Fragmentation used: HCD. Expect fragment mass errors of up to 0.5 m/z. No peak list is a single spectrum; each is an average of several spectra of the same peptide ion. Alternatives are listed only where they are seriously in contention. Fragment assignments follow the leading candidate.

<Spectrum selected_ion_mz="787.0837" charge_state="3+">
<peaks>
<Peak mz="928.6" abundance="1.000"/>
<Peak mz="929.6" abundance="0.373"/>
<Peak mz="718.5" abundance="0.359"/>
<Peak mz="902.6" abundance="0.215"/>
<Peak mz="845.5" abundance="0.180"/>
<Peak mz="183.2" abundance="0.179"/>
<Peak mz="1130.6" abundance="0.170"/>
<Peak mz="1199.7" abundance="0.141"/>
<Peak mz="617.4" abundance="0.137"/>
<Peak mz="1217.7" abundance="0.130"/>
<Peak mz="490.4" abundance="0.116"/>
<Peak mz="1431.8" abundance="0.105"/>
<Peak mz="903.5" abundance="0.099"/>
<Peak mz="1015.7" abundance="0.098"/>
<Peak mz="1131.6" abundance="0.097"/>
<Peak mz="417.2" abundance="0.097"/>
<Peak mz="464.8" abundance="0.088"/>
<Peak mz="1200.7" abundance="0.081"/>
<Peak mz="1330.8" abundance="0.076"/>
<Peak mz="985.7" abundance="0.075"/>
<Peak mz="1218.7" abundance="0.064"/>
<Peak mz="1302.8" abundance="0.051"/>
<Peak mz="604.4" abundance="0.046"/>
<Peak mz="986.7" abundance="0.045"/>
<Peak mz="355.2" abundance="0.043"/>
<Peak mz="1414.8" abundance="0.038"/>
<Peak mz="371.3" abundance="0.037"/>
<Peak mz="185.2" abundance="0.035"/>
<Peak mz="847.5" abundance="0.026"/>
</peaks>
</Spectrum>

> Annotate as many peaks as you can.
417.2 is y3 +QNR, 617.4 is y5 +SI, 718.5 is y6 +T, 928.6 is y8 +PI, 464.8 is y8^2, 490.4 is b4, 604.4 is b5 +N, 845.5 is b7 +QL, 902.6 is b8 +G, 1015.7 is b9 +L, 1130.6 is b10 +D, 1217.7 is b11 +S, 1330.8 is b12 +L, 1431.8 is b13 +T, 1199.7 is b11-H2O, 1414.8 is b13-NH3, 1302.8 is a12, 903.5 is b8 13C, 929.6 is y8 13C, 1131.6 is b10 13C, 1200.7 is b11-H2O 13C, 1218.7 is b11 13C

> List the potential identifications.
RAFDNQLGLDSLTPITSIQNR [99%]

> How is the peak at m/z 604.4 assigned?
Identity of m/z 604.4: b5 - the first 5 residues (RAFDN), charge 1+.

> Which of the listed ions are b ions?
b4, b5, b7, b8, b9, b10, b11, b12 and b13.